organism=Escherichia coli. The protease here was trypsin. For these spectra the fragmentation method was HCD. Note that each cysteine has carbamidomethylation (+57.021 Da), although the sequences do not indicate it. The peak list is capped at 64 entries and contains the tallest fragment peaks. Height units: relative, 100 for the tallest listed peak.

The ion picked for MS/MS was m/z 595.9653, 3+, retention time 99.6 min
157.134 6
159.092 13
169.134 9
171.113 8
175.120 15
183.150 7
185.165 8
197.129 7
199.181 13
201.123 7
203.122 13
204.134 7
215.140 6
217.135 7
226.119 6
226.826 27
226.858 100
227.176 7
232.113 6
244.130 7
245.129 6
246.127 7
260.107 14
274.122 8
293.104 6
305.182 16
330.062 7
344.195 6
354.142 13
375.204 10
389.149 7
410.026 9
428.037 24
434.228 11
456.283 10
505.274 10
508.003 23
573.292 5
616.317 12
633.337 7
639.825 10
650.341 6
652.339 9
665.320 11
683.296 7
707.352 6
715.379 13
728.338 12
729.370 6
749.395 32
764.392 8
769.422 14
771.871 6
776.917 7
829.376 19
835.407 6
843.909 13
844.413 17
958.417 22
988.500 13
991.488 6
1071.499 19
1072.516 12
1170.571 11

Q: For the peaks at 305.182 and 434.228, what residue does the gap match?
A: Delta = 129.046; match: glutamate (E) (residue mass 129.043).

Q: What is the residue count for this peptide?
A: Residue count: 15.

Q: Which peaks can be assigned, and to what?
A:
204.134: y2
305.182: y3
434.228: y4
728.338: y6
829.376: y7
958.417: y8
1071.499: y9
1170.571: y10
707.352: y12^2
843.909: y14^2
260.107: b2
616.317: b5
715.379: b6
835.407: y14-NH3^2
232.113: a2
389.149: internal CLD
456.283: internal LDKV
844.413: y14^2+i

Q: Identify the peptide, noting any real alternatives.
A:
* VCLDKVIETMYETGK	99%

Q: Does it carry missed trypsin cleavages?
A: No cut occurred after K5, so the count is 1.

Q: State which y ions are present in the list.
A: y2, y3, y4, y6, y7, y8, y9, y10, y12 and y14.